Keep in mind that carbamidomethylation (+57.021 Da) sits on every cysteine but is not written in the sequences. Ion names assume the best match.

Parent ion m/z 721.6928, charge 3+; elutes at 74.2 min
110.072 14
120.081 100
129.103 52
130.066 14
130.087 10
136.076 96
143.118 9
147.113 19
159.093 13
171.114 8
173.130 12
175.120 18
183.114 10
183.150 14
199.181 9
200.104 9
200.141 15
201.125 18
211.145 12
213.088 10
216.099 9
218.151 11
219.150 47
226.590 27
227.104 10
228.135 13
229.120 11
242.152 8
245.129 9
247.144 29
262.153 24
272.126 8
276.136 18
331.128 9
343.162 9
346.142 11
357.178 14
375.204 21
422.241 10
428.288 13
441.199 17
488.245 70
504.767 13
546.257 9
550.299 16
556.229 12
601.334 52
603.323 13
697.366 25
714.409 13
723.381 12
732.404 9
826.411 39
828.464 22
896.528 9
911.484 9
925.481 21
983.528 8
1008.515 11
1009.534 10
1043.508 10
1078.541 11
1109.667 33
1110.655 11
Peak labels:
175.120 → y1 +R
262.153 → y2 +S
488.245 → y4 +PE
601.334 → y5 +L
714.409 → y6 +I
828.464 → y7 +N
346.142 → b3 +(pyro)-QAY
546.257 → b5 +LS
245.129 → y2-NH3
331.128 → internal SQD
357.178 → internal QDL
136.076 → imm Y
First choice: (pyro)-QAYLSQDLTNAM(ox)NILPESR
Reliability: fairly confident
Molecular formula: C92H147N25O33S
Calculated mass: 2162.0314 Da
Mass error: +11.6 ppm
Cleavages seen: 8 of 18
Measured neutral mass: 2162.057 Da

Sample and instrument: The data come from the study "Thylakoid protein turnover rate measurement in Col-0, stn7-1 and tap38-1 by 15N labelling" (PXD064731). Source organism: Arabidopsis thaliana. The sample: strain: Col-0; genotype: wild type; treatment: 15N metabolic labelling. Protein digestion was performed with trypsin. Note that the data were acquired on Orbitrap Exploris 240 with HCD fragmentation.